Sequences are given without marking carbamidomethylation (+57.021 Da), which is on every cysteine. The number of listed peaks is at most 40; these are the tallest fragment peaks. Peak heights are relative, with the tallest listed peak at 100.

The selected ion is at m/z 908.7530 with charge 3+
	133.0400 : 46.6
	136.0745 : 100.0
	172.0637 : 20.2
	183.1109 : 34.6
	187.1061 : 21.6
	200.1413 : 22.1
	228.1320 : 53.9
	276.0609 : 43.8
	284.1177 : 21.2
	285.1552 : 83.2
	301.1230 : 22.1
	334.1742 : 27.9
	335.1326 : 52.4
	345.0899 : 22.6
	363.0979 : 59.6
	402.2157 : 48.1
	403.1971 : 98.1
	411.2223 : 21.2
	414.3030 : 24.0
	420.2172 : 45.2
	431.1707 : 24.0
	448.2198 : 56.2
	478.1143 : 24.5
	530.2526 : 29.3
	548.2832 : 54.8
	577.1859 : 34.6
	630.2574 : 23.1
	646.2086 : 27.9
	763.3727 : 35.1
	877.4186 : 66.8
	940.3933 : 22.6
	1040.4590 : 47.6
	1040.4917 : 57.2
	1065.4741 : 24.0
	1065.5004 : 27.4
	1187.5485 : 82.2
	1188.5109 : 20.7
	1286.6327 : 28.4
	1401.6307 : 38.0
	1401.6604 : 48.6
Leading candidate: LNGYIVSDCDSVDVFYNSQHYTK - tentative; else LNGYLVSDCDSVDVFYNSQHYTK - tentative
These differ only by I and L, which have the same mass.
Peak assignments (best match):
133.04	imm C(cam)
136.07	imm Y
187.11	VS internal
200.14	a2
228.13	b2
276.06	DC internal
285.16	b3
334.17	GYI internal
335.13	NGY internal
345.09	SDC-H2O internal
363.10	SDC internal
411.22	y3
448.22	b4
548.28	y4
763.37	y6
877.42	y7
1040.49	y8
1187.55	y9
1286.63	y10
1401.63	y11

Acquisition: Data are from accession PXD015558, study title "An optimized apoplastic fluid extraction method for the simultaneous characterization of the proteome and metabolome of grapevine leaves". The sample analysed here came from Vitis vinifera. Sample conditions: material: leaf apoplastic fluid; extract: apoplastic proteins, methanol/ammonium acetate precipitated, in-gel trypsin digest. The digesting enzyme was trypsin. The instrument used was TripleTOF 6600.